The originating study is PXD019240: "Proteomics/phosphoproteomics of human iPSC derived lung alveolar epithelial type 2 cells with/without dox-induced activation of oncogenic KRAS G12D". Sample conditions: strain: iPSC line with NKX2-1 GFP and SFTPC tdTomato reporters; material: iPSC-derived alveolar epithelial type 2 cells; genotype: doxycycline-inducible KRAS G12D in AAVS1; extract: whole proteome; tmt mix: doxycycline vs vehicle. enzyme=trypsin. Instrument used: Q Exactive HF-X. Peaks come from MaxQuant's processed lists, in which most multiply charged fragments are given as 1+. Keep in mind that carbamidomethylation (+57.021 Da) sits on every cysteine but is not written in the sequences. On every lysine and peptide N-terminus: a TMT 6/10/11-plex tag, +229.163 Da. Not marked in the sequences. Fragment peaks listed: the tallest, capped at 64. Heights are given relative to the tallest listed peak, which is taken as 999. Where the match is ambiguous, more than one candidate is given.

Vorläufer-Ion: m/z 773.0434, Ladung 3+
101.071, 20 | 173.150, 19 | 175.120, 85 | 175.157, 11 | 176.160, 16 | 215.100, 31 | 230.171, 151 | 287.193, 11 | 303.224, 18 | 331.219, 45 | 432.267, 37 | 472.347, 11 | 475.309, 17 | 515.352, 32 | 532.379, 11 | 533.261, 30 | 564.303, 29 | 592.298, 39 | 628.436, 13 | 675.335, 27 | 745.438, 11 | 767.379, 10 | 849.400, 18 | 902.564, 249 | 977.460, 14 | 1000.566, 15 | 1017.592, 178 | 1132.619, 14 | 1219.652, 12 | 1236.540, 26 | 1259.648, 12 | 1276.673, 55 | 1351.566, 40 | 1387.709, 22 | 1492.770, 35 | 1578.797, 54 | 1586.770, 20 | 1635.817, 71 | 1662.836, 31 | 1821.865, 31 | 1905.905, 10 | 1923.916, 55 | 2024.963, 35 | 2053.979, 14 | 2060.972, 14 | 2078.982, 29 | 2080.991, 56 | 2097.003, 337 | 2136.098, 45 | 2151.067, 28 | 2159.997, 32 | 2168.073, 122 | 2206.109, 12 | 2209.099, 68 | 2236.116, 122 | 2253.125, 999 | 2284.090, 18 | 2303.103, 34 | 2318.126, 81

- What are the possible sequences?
  TTCM(ox)SSQGSDDEQIKR [high]

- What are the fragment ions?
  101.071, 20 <Q immonium> | 173.150, 19 <unassigned> | 175.120, 85 <y1> | 175.157, 11 <unassigned> | 176.160, 16 <unassigned> | 215.100, 31 <unassigned> | 230.171, 151 <cleaved tag> | 287.193, 11 <unassigned> | 303.224, 18 <a1> | 331.219, 45 <b1> | 432.267, 37 <b2> | 472.347, 11 <unassigned> | 475.309, 17 <unassigned> | 515.352, 32 <y2-NH3> | 532.379, 11 <y2> | 533.261, 30 <unassigned> | 564.303, 29 <a3> | 592.298, 39 <b3> | 628.436, 13 <y3-NH3> | 675.335, 27 <b4-CH4SO> | 745.438, 11 <unassigned> | 767.379, 10 <unassigned> | 849.400, 18 <b6-CH4SO> | 902.564, 249 <y5> | 977.460, 14 <b7-CH4SO> | 1000.566, 15 <y6-NH3> | 1017.592, 178 <y6> | 1132.619, 14 <y7> | 1219.652, 12 <y8> | 1236.540, 26 <b10-CH4SO> | 1259.648, 12 <y9-NH3> | 1276.673, 55 <y9> | 1351.566, 40 <b11-CH4SO> | 1387.709, 22 <y10-NH3> | 1492.770, 35 <unassigned> | 1578.797, 54 <y12> | 1586.770, 20 <unassigned> | 1635.817, 71 <unassigned> | 1662.836, 31 <unassigned> | 1821.865, 31 <y14-CH4SO> | 1905.905, 10 <unassigned> | 1923.916, 55 <unassigned> | 2024.963, 35 <unassigned> | 2053.979, 14 <unassigned> | 2060.972, 14 <unassigned> | 2078.982, 29 <unassigned> | 2080.991, 56 <unassigned> | 2097.003, 337 <unassigned> | 2136.098, 45 <unassigned> | 2151.067, 28 <unassigned> | 2159.997, 32 <unassigned> | 2168.073, 122 <unassigned> | 2206.109, 12 <unassigned> | 2209.099, 68 <unassigned> | 2236.116, 122 <unassigned> | 2253.125, 999 <unassigned> | 2284.090, 18 <unassigned> | 2303.103, 34 <unassigned> | 2318.126, 81 <unassigned>